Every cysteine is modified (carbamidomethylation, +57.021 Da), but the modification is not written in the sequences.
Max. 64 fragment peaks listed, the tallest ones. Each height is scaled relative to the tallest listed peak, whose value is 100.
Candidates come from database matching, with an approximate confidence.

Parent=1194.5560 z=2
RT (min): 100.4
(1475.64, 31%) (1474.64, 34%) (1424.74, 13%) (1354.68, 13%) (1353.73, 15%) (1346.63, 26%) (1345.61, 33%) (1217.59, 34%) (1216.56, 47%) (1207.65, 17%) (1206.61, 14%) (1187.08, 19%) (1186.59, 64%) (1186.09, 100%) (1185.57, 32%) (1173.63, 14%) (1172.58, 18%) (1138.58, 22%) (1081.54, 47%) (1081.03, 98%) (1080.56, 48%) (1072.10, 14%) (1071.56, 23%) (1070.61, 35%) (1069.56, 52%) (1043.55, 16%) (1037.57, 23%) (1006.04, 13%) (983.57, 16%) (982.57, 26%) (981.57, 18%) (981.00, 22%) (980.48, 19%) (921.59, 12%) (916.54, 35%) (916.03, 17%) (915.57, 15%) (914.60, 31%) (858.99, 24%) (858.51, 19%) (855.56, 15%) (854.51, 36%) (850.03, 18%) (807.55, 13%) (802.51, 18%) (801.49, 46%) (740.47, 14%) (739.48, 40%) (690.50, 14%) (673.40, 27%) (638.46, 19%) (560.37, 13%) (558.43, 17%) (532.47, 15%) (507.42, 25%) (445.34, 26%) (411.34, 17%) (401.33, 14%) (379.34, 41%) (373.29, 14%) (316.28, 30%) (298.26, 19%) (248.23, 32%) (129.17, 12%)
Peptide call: IDSLEDQIEEFSKDTMQMTK - 0.99
Error: +4.3 ppm
Explained intensity: 58%
Bonds covered: 17 of 19
Observed mass: 2387.097 Da
Matched peaks: y2 248.23; y3 379.34; y4 507.42; y5 638.46; y6 739.48; y7 854.51; y8 982.57; y9 1069.56; y10 1216.56; y11 1345.61; y12 1474.64; y14++ 858.51; y15++ 916.03; y16++ 980.48; y18++ 1080.56; b3 316.28; b5 558.43; b6 673.40; b7 801.49; b8 914.60; b9 1043.55; b10 1172.58; y1-H2O 129.17; b3-H2O 298.26; b4-H2O 411.34; a4 401.33; parent-H2O++ 1185.57; y6 isotope 740.47; b7 isotope 802.51; y7 isotope 855.56; b8 isotope 915.57; y8 isotope 983.57; y9 isotope 1070.61; b10 isotope 1173.63; y10 isotope 1217.59; y11 isotope 1346.63; y12 isotope 1475.64

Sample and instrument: The sample is from Homo sapiens. Digestion protease: trypsin. For these measurements the instrument was Orbitrap Fusion Lumos and fragmentation was done by HCD. Expect fragment mass errors of up to 0.5 m/z.